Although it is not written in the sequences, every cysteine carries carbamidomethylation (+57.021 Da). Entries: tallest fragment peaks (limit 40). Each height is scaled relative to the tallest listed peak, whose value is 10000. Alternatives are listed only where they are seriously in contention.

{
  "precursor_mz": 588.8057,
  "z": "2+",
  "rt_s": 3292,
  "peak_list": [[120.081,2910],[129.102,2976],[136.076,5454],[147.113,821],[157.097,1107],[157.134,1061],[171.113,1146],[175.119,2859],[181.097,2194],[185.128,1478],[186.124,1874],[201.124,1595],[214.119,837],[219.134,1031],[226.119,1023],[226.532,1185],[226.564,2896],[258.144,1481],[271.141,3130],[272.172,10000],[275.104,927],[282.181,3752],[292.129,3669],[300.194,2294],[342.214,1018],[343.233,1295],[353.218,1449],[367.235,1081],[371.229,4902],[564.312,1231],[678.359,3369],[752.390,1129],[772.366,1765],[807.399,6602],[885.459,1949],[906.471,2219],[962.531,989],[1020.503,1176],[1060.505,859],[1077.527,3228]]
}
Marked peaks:
y1 175.119
y4 564.312
y5 678.359
y6 807.399
y7 906.471
y8 1020.503
y9 1077.527
b2 157.097
b3 271.141
y9-17 1060.505
a2 129.102
immonium F 120.081
Peptide: VGNVENFIER
Probability correct: 99%
Modifications: none
Molecular formula: C51H81N15O17
Calculated mass: 1175.5935 Da
Intensity explained: 34%
Backbone bonds with an ion: 7 of 9
Protein: histidinol-phosphate transaminase (CBS1_06040, A0ABX5QS97)
Protein positions: 292-301
Measured neutral mass: 1175.597 Da
Residues whose order the peaks leave open: F7-E9

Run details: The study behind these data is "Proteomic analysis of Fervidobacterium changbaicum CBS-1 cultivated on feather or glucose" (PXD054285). The specimen is from Fervidobacterium changbaicum. Enzyme: trypsin. The mass spectrometer used for acquisition was Orbitrap Exploris 480.